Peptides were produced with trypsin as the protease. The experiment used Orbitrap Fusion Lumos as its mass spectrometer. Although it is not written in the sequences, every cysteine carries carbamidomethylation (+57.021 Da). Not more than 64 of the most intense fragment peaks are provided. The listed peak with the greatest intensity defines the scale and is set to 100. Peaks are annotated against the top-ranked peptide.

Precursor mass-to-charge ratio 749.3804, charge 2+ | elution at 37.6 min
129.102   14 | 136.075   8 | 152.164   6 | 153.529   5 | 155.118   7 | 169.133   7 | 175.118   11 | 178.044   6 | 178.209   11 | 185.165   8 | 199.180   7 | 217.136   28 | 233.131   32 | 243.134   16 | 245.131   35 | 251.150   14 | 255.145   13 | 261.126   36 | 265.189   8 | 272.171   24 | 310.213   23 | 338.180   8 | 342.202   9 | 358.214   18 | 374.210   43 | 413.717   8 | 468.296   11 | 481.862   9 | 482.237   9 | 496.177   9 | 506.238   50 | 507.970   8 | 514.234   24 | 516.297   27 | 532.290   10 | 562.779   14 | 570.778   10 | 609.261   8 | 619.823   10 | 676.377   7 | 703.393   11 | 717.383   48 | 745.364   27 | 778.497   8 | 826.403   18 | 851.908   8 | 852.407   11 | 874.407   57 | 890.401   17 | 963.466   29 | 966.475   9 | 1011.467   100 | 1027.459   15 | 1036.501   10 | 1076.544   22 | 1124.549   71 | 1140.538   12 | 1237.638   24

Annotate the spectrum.
175.118  y1 +R
272.171  y2 +P
516.297  y4 +LM
745.364  y6 +ND
874.407  y7 +E
1011.467  y8 +H
506.238  y8++
1124.549  y9 +L
562.779  y9++
1237.638  y10 +I
261.126  b2 +M[+15.9949]L
374.210  b3 +I
255.145  y2-NH3
310.213  b3-CH4SO
233.131  a2
717.383  parent-CH4SO++
217.136  int LM-CO
245.131  int LM
251.150  int LH
496.177  int HEND

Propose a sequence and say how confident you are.
M[+15.9949]LILHENDLMPR (0.99)

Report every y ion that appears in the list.
y1, y2, y4, y6, y7, y8, y9 and y10.

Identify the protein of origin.
Two component transcriptional regulator, winged helix family (Fjoh_3460, A5FEA3), residues 171 to 182.

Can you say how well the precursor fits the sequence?
Calc. m/z 749.3813, error -1.1 ppm.

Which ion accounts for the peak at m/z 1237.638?
m/z 1237.638 is identified as y10, representing the last 10 residues (ILHENDLMPR), charge 1+.